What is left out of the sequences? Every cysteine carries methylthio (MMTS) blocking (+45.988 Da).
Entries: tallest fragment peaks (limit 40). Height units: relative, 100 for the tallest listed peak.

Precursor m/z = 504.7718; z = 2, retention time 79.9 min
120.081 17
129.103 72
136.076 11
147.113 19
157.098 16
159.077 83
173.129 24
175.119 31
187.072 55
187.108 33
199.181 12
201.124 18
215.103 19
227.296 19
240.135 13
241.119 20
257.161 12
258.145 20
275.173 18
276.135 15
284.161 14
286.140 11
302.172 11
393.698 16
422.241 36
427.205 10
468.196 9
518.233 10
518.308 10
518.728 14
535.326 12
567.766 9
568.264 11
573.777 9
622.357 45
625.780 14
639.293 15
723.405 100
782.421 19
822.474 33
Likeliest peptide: N[Deamidated]AVTSIFQK
How sure: very high, 98%
Runners-up: none found
Mods: deamidation on N1
Elemental formula: C45H73N11O15
Error: +0.3 ppm
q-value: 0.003
Neutral mass: 1007.529 Da
Annotated peaks: 723.405 y6; 159.077 a2; 129.103 y1-H2O; 187.072 b2; 622.357 y5; 422.241 y3; 822.474 y7; 173.129 internal VT-CO; 258.145 a3; 147.113 y1; 201.124 internal VT; 275.173 y2; 120.081 imm F; 276.135 internal FQ; 284.161 internal TSI-H2O; 257.161 y2-H2O; 535.326 y4; 286.140 b3; 302.172 internal TSI

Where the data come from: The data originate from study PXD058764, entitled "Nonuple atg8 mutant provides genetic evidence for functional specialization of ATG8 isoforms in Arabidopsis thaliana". The sample was prepared from Arabidopsis thaliana. enzyme=trypsin. Acquired on Orbitrap Exploris 480 with HCD.